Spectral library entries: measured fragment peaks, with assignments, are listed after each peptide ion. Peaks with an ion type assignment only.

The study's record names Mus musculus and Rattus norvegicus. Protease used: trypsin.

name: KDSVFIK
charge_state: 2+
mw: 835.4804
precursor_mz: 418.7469
MZ	abundance	Annotation
120.081	42	Imm-F
129.102	100	y1-H2O
130.087	46	y1-NH3
147.113	69	y1
226.116	12	b2-H2O
244.130	14	b2
260.196	29	y2
284.124	19	internal DSV-H2O
302.134	28	internal DSV
334.173	13	internal SVF
407.265	18	y3
410.234	26	precursor-NH3++
430.225	11	b4
449.201	17	internal DSVF
577.301	10	b5
593.365	22	y5
708.392	60	y6
END
Reliability: confident, 99%

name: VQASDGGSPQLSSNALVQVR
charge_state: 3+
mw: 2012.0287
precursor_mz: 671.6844
MZ	abundance	Annotation
158.092	7	y1-NH3
175.119	28	y1
198.125	8	internal PQ-CO
202.082	10	internal SN
211.108	24	b2-NH3
226.119	69	internal PQ
228.134	77	b2
242.149	7	internal QL
273.121	8	internal SNA
274.188	16	y2
299.171	18	b3
368.195	11	b4-H2O
402.246	37	y3
426.234	11	internal SPQL
501.237	12	b5
501.313	67	y4
614.401	44	y5
615.284	9	b7
684.295	22	b8-H2O
685.438	40	y6
702.302	31	b8
799.482	40	y7
869.477	9	y8-NH3
886.511	56	y8
927.420	21	b10
956.512	13	y9-NH3
973.544	100	y9
1069.615	7	y10-NH3
1086.626	38	y10
END
Reliability: confident, 99%

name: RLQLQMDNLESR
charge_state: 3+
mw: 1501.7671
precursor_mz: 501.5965
MZ	abundance	Annotation
101.071	32	Imm-Q
102.055	10	Imm-E
104.053	24	Imm-M
175.119	47	y1
191.118	8	b3-NH3++
230.078	9	internal DN
242.149	10	internal LQ
245.123	8	y2-NH3
247.074	8	internal MD
262.151	52	y2
270.193	16	b2
370.255	12	a3
373.182	12	y3-H2O
391.196	44	y3
398.251	100	b3
483.340	34	a4
504.278	29	y4
511.334	67	b4
601.293	17	y5-NH3
611.398	18	a5
618.321	59	y5
639.395	75	b5
716.319	18	y6-NH3
733.350	41	y6
847.362	11	y7-NH3
864.383	53	y7
885.467	13	b7
999.494	9	b8
END
Reliability: confident, 99%

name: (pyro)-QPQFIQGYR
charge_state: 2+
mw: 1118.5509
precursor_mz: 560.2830
MZ	abundance	Annotation
101.071	12	Imm-Q
120.081	33	Imm-F
136.076	11	Imm-Y
158.093	6	y1-NH3
175.119	20	y1
181.097	10	a2
191.081	5	b2-H2O
209.092	11	b2
242.148	4	internal IQ
337.150	100	b3
395.204	34	y3
456.221	10	a4
484.215	8	b4
505.252	7	y4-H2O
506.237	10	y4-NH3
523.262	49	y4
636.345	40	y5
764.365	4	b7-H2O
783.407	20	y6
911.457	6	y7
END
Reliability: confident, 99%

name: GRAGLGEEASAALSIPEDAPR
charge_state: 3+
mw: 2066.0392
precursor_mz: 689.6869
MZ	abundance	Annotation
102.056	5	Imm-E
157.134	6	internal AL-CO
159.077	5	internal AS
173.129	5	internal LS-CO
175.119	9	y1
185.129	8	internal AL
187.072	3	internal GE
201.124	6	internal LS
227.103	4	internal PE
230.114	5	internal ASA
255.146	7	y2-NH3
272.171	7	y2
342.670	21	y6++
343.209	25	y3
421.212	3	b9++
455.723	7	b10-H2O++
458.235	9	y4
491.241	8	b11-H2O++
500.245	6	b11++
526.762	3	b12-H2O++
535.767	5	b12++
587.278	7	y5
641.343	8	b7
667.309	4	y6-NH3
684.331	100	y6
770.377	6	b8
797.414	12	y7
841.416	6	b9
884.446	40	y8
910.435	10	b10-H2O
928.449	6	b10
997.533	13	y9
999.487	11	b11
1042.530	5	a12
1068.557	7	y10
1070.525	19	b12
1252.630	12	b14-H2O
1270.630	4	b14
END
Reliability: confident, 99%